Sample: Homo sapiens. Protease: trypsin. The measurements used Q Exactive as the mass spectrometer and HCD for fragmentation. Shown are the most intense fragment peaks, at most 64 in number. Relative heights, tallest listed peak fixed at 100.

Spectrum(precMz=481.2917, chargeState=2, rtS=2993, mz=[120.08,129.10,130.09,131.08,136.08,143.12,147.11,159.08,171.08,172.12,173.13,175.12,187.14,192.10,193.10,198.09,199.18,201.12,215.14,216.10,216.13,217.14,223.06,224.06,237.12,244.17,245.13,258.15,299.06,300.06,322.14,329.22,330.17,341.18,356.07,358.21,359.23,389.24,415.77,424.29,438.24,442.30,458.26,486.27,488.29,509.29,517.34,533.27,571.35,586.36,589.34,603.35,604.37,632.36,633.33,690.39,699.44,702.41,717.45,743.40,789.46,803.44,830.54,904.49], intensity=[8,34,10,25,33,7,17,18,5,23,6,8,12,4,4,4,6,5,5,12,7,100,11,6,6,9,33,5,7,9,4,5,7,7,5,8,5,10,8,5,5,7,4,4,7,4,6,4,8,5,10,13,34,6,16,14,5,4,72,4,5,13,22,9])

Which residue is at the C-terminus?
Residue: lysine (K).

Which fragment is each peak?
147.11  y(1)
389.24  y(3)
517.34  y(4)
604.37  y(5)
717.45  y(6)
359.23  y(6)^2
830.54  y(7)
415.77  y(7)^2
245.13  b(2)
129.10  y(1)-18
130.09  y(1)-17
258.15  y(2)-18
586.36  y(5)-18
699.44  y(6)-18
217.14  a(2)
173.13  int(IS-28)
201.12  int(IS)
216.13  int(SK)
329.22  int(ISK)
442.30  int(LISK)
458.26  int(SKLE)

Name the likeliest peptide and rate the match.
MLISKLEK, secure, 99%

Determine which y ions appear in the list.
y1, y3, y4, y5, y6 and y7.